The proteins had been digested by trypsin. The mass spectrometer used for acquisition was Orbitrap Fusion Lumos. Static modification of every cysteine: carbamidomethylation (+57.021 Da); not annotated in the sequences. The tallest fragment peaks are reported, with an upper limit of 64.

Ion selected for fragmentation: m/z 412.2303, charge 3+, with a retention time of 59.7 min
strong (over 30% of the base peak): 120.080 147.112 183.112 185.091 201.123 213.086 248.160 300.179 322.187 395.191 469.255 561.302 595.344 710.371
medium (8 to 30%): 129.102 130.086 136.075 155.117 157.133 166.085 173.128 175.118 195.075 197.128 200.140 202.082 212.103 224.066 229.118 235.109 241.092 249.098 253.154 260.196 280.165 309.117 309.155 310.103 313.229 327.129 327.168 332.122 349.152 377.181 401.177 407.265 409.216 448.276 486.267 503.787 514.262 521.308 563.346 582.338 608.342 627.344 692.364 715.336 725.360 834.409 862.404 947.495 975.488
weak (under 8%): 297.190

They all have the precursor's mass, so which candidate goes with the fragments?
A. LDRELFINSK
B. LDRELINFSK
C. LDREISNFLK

C
b and y ions with a match: 7 for A, 7 for B and 11 for C.

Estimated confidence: 0.99
Peak identities:
m/z 120.080: imm F
m/z 147.112: y_1
m/z 201.123: a_2
m/z 561.302: y_9^2
m/z 129.102: y_1-18
m/z 486.267: a_4
m/z 514.262: b_4
m/z 130.086: y_1-17
m/z 229.118: b_2
m/z 260.196: y_2
m/z 608.342: y_5
m/z 349.152: int SNF
m/z 627.344: b_5
m/z 947.495: a_8
m/z 975.488: b_8
m/z 407.265: y_3
m/z 503.787: y_8^2
m/z 401.177: int DRE
m/z 521.308: y_4